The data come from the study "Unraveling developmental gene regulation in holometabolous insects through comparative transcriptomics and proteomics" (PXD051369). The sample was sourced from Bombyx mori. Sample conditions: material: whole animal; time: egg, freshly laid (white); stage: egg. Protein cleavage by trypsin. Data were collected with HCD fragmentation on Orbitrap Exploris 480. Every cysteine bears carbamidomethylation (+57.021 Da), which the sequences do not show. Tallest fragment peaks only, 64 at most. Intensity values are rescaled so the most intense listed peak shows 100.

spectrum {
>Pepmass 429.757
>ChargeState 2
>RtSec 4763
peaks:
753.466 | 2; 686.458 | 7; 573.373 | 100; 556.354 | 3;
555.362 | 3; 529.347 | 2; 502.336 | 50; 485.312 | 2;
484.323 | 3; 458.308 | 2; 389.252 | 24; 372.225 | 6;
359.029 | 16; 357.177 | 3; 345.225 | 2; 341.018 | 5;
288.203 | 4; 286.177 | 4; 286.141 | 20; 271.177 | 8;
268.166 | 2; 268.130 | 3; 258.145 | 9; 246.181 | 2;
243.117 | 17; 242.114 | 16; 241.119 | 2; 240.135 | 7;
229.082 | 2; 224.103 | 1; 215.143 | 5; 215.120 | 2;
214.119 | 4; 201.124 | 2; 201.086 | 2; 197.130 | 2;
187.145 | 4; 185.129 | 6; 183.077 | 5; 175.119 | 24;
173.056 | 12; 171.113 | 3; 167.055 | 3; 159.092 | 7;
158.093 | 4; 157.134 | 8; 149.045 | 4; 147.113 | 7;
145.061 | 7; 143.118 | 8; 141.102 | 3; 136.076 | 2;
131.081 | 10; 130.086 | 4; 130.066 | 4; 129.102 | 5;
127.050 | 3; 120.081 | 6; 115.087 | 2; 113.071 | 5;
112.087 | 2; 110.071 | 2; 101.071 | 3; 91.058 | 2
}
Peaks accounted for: y1 +R 175.119, y2 +L 288.203, y3 +T 389.252, y4 +L 502.336, y5 +A 573.373, y6 +L 686.458, b2 +DG 173.056, b3 +L 286.141, b4 +A 357.177, y1-NH3 158.093, y2-NH3 271.177, y3-NH3 372.225, y4-H2O 484.323, y4-NH3 485.312, y5-H2O 555.362, b3-H2O 268.130, a2 145.061, a3 258.145, int. GL-CO 143.118, int. LA-CO 157.134, int. GL 171.113, int. LA 185.129, int. ALT-H2O 268.166, int. ALT 286.177, R-NH3 immonium 112.087
Best candidate: DGLALTLR
How sure: 99%
PTMs: none | Calculated monoisotopic mass: 857.4971 Da | Bond coverage: 6 of 7 | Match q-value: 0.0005 | Protein match: 30K protein 4 (101747018, H9B437) | Measured neutral mass: 857.499 Da | Order not fixed by the main ion series: D1-G2